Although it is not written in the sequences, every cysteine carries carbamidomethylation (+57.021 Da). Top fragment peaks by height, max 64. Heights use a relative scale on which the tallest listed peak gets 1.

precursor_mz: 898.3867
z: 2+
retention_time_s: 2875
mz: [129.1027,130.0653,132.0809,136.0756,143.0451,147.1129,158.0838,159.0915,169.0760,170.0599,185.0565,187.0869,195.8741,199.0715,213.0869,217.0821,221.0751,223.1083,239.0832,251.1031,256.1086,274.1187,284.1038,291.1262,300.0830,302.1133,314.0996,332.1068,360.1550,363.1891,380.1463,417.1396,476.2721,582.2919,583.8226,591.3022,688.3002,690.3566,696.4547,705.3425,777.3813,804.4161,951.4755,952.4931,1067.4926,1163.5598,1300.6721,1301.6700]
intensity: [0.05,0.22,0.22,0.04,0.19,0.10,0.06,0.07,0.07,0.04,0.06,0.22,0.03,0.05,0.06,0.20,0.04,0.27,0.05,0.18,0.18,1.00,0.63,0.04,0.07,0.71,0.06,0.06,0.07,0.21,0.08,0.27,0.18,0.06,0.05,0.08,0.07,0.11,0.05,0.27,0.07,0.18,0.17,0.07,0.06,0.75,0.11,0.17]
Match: DWDTDPDFVNDISEK (almost certain)
Modified residues: none
Theoretical neutral mass: 1794.7584 Da
Error: +0.2 ppm
Explained intensity: 65%
Backbone bonds with an ion: 10 of 14
Protein's organism: Homo sapiens
Order not shown by the fragments: D1-W2, T4-D5, P6-D7, S13-E14
What each peak is: 129.1027 is y1-H2O, 147.1129 is y1, 159.0915 is imm. W, 199.0715 is internal DT-H2O, 213.0869 is internal DP, 217.0821 is internal DT, 274.1187 is a2, 284.1038 is b2-H2O, 302.1133 is b2, 314.0996 is internal DTD-H2O, 332.1068 is internal DTD, 360.1550 is internal PDF, 363.1891 is y3, 417.1396 is b3, 476.2721 is y4, 582.2919 is y10^2, 591.3022 is y5, 705.3425 is y6, 804.4161 is y7, 951.4755 is y8, 1163.5598 is y10

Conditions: Sample species: Homo sapiens. MS/MS fragmentation: HCD.